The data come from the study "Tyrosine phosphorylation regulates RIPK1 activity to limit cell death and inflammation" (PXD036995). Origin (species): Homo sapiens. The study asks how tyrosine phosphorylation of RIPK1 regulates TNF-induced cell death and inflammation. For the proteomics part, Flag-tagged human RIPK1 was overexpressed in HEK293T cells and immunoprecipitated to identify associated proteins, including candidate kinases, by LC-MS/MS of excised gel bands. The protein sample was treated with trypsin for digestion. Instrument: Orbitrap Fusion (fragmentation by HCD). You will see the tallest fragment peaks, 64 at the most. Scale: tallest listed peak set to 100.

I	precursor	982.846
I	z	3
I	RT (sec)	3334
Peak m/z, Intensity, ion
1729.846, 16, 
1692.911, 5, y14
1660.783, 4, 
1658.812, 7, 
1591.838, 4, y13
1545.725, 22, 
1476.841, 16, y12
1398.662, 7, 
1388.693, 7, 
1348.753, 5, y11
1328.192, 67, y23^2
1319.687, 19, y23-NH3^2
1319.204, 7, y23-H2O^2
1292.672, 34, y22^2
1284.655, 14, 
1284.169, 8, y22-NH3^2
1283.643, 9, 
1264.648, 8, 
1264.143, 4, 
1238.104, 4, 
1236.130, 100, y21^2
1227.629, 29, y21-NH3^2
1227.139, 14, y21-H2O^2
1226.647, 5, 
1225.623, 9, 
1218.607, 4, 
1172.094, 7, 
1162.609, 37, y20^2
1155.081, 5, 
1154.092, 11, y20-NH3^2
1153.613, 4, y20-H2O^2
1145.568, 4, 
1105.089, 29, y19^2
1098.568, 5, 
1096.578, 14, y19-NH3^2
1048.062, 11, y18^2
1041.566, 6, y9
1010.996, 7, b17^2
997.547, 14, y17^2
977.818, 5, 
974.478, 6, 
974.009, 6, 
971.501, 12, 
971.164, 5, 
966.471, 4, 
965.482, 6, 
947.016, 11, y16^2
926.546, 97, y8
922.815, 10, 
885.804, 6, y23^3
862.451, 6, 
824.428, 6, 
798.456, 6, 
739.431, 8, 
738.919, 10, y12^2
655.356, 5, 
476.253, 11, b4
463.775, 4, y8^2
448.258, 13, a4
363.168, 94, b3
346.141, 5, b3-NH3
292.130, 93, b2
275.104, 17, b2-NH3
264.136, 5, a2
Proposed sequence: YQAIFDNTTSLTDKH(cam)LDPIRENLGK
How sure: toss-up
Lower-ranked matches: YQAIFDNTTSLTDK(cam)HLDPIRENLGK [long shot]
Neutral mass: 2945.516 Da